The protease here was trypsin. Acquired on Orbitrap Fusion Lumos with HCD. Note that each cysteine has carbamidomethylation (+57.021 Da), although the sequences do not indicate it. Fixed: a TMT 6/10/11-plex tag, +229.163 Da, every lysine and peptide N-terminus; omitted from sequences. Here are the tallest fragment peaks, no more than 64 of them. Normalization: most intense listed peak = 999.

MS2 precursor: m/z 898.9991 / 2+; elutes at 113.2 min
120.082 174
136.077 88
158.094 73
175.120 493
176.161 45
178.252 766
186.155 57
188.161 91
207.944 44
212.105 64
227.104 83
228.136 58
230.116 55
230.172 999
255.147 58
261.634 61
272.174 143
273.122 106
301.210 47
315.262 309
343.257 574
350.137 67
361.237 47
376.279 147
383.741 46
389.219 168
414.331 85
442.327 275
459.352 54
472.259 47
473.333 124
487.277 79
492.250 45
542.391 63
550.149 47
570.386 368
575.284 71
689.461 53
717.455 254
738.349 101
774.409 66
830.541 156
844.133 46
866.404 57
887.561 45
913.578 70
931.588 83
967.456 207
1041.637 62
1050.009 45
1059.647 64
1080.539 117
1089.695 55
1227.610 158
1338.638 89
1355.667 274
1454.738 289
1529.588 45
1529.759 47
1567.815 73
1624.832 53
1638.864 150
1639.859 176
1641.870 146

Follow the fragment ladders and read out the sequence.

With a charge of 2+, the precursor at m/z 898.9991 amounts to 1795.984 Da as a neutral molecule.

Series: y; read from: C-terminus; start: water plus a proton (19.018):
y1 175.120: +156.102 = R
y3 389.219: +214.099 = possibly D + V (order not shown)
y ion 575.284: +186.065 = possibly W, or A + D, or E + G (order not shown)
y ion 738.349: +163.065 = Y
y ion 866.404: +128.055 = Q
y ion 967.456: +101.052 = T
y ion 1080.539: +113.083 = L/I
y ion 1227.610: +147.071 = F
y ion 1355.667: +128.057 = Q
y ion 1454.738: +99.071 = V
Remaining mass between the last y ion and MH+: 342.25 = L/I with the terminal +229.16

Reading from the N-terminal end, the b series starts at a proton (1.007):
b1 343.257: +342.250 = L/I with the terminal +229.16
b2 442.327: +99.070 = V
b3 570.386: +128.059 = Q
b4 717.455: +147.069 = F
b5 830.541: +113.086 = L/I
b6 931.588: +101.047 = T
b7 1059.647: +128.059 = Q

Partial sequence: LVQFLTQY(186.065 Da)(214.099 Da)R. Leu and Ile weigh the same, so both are written L.

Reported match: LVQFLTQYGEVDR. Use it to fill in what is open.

GE weighs 186.064, for the gap of 186.065.
VD weighs 214.095, for the gap of 214.099.
Its calculated mass is 1795.967 Da, and the precursor gives 1795.984.

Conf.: 99%
Peak labels: 175.120 -> y1, 389.219 -> y3, 575.284 -> y5, 738.349 -> y6, 866.404 -> y7, 967.456 -> y8, 1080.539 -> y9, 1227.610 -> y10, 1355.667 -> y11, 1454.738 -> y12, 343.257 -> b1, 442.327 -> b2, 570.386 -> b3, 717.455 -> b4, 830.541 -> b5, 931.588 -> b6, 1059.647 -> b7, 158.094 -> y1-NH3, 273.122 -> y2-NH3, 1338.638 -> y11-NH3, 913.578 -> b6-H2O, 1041.637 -> b7-H2O, 315.262 -> a1, 414.331 -> a2, 542.391 -> a3, 689.461 -> a4, 212.105 -> internal TQ-H2O, 228.136 -> internal VQ, 230.116 -> internal TQ, 350.137 -> internal YGE, 120.082 -> imm F, 136.077 -> imm Y, 230.172 -> cleaved tag